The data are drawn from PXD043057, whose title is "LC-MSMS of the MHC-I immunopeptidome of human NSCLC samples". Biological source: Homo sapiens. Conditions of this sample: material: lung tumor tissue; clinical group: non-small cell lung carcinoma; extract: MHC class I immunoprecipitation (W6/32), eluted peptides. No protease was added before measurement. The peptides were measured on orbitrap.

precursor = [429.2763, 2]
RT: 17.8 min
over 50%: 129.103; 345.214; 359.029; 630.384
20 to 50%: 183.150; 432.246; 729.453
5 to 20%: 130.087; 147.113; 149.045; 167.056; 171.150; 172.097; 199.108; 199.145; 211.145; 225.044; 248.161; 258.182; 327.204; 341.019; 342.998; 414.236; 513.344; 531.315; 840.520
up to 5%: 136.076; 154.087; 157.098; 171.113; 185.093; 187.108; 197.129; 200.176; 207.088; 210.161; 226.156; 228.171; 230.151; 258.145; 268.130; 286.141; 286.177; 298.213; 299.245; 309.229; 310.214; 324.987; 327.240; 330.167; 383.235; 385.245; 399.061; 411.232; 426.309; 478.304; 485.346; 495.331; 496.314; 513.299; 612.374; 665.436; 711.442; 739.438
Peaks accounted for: y1 = 147.11 | y2 = 248.16 | y3 = 345.21 | y4 = 432.25 | y5 = 531.32 | y6 = 630.38 | y7 = 729.45 | b2 = 228.17 | b3 = 327.24 | b4 = 426.31 | b5 = 513.34 | b7 = 711.44 | y1-H2O = 129.10 | y1-NH3 = 130.09 | y2-H2O = 230.15 | y3-H2O = 327.20 | y4-H2O = 414.24 | y6-H2O = 612.37 | b2-H2O = 210.16 | b2-NH3 = 211.15 | b3-H2O = 309.23 | b3-NH3 = 310.21 | b5-H2O = 495.33 | b5-NH3 = 496.31 | a2 = 200.18 | a3 = 299.25 | a5 = 485.35 | int. SP-CO = 157.10 | int. PT-CO = 171.11 | int. VV-CO = 171.15 | int. SP = 185.09 | int. VS = 187.11 | int. PT = 199.11 | int. VV = 199.15 | int. SPT-H2O = 268.13 | int. SPT = 286.14 | int. VVS = 286.18 | int. VVV = 298.21 | int. VVVS = 385.25
Putative peptide: KVVVSPTK (very strong, 99%)
Calculated mass: 856.5382 Da
Precursor error: -0.2 ppm
Bond coverage: 7 of 7
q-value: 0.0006
Taxon: Homo sapiens
Measured neutral mass: 856.538 Da
Order not fixed by the main ion series: none